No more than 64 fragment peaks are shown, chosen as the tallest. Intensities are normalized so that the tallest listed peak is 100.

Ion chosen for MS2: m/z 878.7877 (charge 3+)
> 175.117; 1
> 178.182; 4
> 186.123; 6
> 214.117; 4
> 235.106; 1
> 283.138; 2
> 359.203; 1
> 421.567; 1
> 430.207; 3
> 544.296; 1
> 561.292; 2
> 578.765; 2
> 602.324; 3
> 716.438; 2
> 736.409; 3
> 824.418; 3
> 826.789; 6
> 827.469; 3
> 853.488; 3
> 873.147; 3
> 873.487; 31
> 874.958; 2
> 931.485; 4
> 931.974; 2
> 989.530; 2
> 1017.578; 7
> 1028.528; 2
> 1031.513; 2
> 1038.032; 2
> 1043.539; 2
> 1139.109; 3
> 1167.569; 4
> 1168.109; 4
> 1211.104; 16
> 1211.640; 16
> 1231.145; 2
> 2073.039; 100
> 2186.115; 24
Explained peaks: y1+ (175.117), a2+ (186.123), b2+ (214.117), b3-H2O+ (283.138), b4-H2O+ (430.207), b5+ (561.292), y6+ (716.438), y14++ (824.418), y7+ (853.488), y15++ (874.958), y16++ (931.485), y18-H2O++ (1028.528), y21++ (1211.104)
What it could be:
#1 NVSFLPDLTAEQTEHVHSVLLER (high)
Intensity explained: 18%
Bonds covered: 8 of 22
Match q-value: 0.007
Protein match: LD24646p (pch2, Q8SX76)
Species: Drosophila melanogaster
Observed mass: 2633.341 Da

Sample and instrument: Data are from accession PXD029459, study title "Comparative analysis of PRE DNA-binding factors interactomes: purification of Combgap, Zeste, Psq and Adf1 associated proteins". Organism of origin: Drosophila melanogaster. Affinity purification coupled to mass spectrometry was used to identify proteins associated with four Polycomb Response Element DNA-binding factors (Combgap, Psq, Zeste and Adf1) in Drosophila. Nuclear extracts from S2 cells were immunoprecipitated with polyclonal antibodies against each factor or with non-immune rabbit IgG as a control, each in triplicate. Sample details: strain: S2 cells; material: nuclear extract; extract: immunoprecipitation eluate. Enzyme: trypsin. Instrument: Orbitrap Fusion Lumos.